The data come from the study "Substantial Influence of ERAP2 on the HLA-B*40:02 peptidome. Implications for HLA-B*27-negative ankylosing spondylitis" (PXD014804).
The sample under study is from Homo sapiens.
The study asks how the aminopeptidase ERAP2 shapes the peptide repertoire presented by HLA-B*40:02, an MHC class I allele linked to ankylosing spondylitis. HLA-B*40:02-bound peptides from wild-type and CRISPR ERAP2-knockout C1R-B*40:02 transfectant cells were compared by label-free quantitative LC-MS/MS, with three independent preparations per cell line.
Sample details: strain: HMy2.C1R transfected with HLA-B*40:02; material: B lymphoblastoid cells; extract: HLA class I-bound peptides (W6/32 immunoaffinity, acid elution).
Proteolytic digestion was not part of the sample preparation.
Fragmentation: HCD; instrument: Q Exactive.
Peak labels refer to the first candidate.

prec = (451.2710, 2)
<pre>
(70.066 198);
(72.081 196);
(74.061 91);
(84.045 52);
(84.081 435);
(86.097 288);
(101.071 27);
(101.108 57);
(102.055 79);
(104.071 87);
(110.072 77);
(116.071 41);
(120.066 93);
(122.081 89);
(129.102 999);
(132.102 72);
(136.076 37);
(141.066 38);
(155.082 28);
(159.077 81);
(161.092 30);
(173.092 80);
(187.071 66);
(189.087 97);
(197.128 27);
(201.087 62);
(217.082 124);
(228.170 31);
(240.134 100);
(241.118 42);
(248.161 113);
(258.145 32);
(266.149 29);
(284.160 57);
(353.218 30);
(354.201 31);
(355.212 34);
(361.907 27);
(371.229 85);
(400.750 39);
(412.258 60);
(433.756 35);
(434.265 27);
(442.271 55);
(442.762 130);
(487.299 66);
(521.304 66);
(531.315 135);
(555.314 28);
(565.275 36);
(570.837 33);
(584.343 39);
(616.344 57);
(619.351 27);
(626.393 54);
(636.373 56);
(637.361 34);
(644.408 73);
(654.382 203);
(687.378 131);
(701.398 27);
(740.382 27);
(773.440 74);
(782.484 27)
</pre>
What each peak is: [(120.066, "y1"), (248.161, "y2"), (434.265, "y4"), (531.315, "y5"), (773.440, "y7"), (258.145, "b2"), (371.229, "b3"), (555.314, "b5"), (654.382, "b6"), (782.484, "b7"), (102.055, "y1-H2O"), (626.393, "y6-H2O"), (240.134, "b2-H2O"), (241.118, "b2-NH3"), (353.218, "b3-H2O"), (354.201, "b3-NH3"), (636.373, "b6-H2O"), (637.361, "b6-NH3"), (101.108, "a1"), (442.271, "parent-H2O 2+"), (442.762, "parent-NH3 2+"), (266.149, "int. PSV-H2O"), (284.160, "int. PSV"), (412.258, "int. PSVK"), (70.066, "P immonium"), (72.081, "V immonium"), (74.061, "T immonium"), (84.045, "E-H2O immonium"), (84.081, "K-NH3 immonium"), (86.097, "L/I immonium")]
Proposed peptide: KELPSVKT [firm, 99%]
Modified residues: none
Formula: C40H72N10O13
Explained intensity: 51%
Source protein: A-kinase anchor protein 11 (AKAP11, Q9UKA4)
Location: 259-266
Precursor neutral mass: 900.527 Da